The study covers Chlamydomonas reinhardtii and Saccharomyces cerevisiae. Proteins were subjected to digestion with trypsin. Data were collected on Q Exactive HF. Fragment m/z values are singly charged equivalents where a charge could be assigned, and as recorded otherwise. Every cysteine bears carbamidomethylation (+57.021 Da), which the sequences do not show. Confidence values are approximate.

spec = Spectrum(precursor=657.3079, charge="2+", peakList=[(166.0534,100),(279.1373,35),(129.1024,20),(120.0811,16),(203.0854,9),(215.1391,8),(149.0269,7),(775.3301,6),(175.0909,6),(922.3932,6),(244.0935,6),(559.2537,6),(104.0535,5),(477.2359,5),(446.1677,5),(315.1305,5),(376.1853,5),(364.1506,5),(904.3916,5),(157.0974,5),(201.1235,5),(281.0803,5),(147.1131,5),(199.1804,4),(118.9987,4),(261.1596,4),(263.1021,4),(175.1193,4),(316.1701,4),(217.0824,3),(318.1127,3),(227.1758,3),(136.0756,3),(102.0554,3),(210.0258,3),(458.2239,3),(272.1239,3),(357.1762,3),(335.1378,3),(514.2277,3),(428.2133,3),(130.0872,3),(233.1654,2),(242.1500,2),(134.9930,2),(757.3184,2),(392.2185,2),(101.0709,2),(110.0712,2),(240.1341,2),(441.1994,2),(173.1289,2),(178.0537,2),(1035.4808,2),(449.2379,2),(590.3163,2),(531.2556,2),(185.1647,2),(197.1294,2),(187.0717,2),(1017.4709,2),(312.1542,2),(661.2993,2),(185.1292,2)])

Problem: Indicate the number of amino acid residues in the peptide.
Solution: It contains 11 residues.

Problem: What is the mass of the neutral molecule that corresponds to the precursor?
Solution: It comes to 1312.601 Da, via (m/z − 1.00728) × 2.

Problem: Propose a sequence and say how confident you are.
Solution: MADQLTDFLIM[Oxidation] - 0.99

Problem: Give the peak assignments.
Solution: 101.0709 [imm. Q], 102.0554 [y1-CH4SO], 104.0535 [imm. M], 120.0811 [imm. F], 166.0534 [y1], 175.0909 [a2], 187.0717 [internal AD], 199.1804 [internal LI-CO], 203.0854 [b2], 215.1391 [y2-CH4SO], 217.0824 [internal TD], 227.1758 [internal LI], 233.1654 [internal FL-CO], 242.1500 [internal QL], 244.0935 [internal DQ], 261.1596 [internal FL], 263.1021 [internal DF], 279.1373 [y2], 315.1305 [internal ADQ], 318.1127 [b3], 357.1762 [internal DQL], 364.1506 [internal TDF], 376.1853 [internal DFL], 392.2185 [y3], 428.2133 [internal ADQL], 446.1677 [b4], 458.2239 [internal DQLT], 477.2359 [internal LTDF], 531.2556 [a5], 559.2537 [b5], 590.3163 [y5-CH4SO], 757.3184 [b7-H2O], 775.3301 [b7], 904.3916 [b8-H2O], 922.3932 [b8], 1017.4709 [b9-H2O], 1035.4808 [b9]

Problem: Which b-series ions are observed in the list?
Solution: b2, b3, b4, b5, b7, b8 and b9.

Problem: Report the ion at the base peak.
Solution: m/z 166.0534 is y1: the last residue (M), charge 1+.